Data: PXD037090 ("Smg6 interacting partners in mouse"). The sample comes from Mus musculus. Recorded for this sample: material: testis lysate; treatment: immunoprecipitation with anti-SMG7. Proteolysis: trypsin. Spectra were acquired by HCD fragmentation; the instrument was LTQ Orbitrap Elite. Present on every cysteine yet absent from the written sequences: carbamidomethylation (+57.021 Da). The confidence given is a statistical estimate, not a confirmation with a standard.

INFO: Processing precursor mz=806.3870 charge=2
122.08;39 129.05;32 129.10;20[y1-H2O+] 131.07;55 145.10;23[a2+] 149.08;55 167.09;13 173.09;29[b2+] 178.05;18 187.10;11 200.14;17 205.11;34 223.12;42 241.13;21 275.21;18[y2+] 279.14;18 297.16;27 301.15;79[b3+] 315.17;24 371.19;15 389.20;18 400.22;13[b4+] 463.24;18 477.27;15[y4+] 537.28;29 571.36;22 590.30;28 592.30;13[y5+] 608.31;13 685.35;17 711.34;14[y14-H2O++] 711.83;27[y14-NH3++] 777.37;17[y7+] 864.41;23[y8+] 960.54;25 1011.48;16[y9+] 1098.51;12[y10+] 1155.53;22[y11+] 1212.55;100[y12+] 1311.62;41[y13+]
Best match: TAQVGGSFSGQDSDKK
Probability: 99%
Modified residues: none | Chemical formula: C66H106N20O27 | Theoretical neutral mass: 1610.7536 Da | Error: +3.6 ppm | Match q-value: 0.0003 | Protein: Inositol 1,4,5-trisphosphate-gated calcium channel ITPR2 (Itpr2, Q9Z329) | Residues: 1723-1738 | Protein's organism: Mus musculus | Observed mass: 1610.759 Da